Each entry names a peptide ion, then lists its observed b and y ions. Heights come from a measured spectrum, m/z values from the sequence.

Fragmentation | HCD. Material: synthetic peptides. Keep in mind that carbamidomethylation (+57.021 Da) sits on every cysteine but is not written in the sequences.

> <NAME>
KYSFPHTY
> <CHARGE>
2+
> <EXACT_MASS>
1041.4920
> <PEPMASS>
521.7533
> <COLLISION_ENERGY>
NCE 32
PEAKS
(182.081,265) [y1] / (283.129,490) [y2] / (292.166,184) [b2] / (380.692,408) [b6^2+] / (420.188,163) [y3] / (431.216,265) [b7^2+] / (517.241,1000) [y4] / (526.266,204) [b4] /
(623.319,224) [b5] / (664.309,61) [y5] / (751.341,531) [y6] / (760.378,224) [b6] / (914.404,612) [y7]

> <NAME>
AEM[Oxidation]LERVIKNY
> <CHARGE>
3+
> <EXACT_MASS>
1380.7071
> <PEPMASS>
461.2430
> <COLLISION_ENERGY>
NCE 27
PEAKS
(182.081,330) [y1] / (201.087,330) [b2] / (296.124,180) [y2] / (348.122,70) [b3] / (373.679,30) [b6^2+] / (396.740,60) [y6^2+] / (424.219,120) [y3] / (461.261,410) [y7^2+] /
(517.803,480) [y8^2+] / (537.303,60) [y4] / (543.802,70) [b9^2+] / (591.321,1000) [y9^2+] / (636.372,20) [y5] / (655.842,410) [y10^2+] / (746.350,10) [b6] / (792.473,20) [y6] /
(845.419,10) [b7] / (921.515,20) [y7] / (958.503,30) [b8] / (1034.599,20) [y8]

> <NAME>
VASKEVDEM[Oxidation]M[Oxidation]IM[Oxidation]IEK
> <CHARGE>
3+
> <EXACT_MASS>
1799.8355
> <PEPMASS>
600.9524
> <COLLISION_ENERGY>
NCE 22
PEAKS
(147.113,111) [y1] / (171.113,250) [b2] / (258.145,56) [b3] / (276.155,83) [y2] / (389.239,56) [y3] / (398.701,56) [y6^2+] / (429.714,28) [b8^2+] / (472.219,167) [y7^2+] /
(503.232,139) [b9^2+] / (536.275,167) [y4] / (536.740,83) [y8^2+] / (576.749,111) [b10^2+] / (594.253,111) [y9^2+] / (614.351,83) [b6] / (633.291,56) [b11^2+] / (649.359,167) [y5] /
(706.809,83) [b12^2+] / (729.378,111) [b7] / (763.351,56) [b13^2+] / (772.356,28) [y12^2+] / (796.394,194) [y6] / (815.872,1000) [y13^2+] / (827.872,83) [b14^2+] / (851.391,556) [y14^2+] /
(858.420,83) [b8] / (943.430,28) [y7]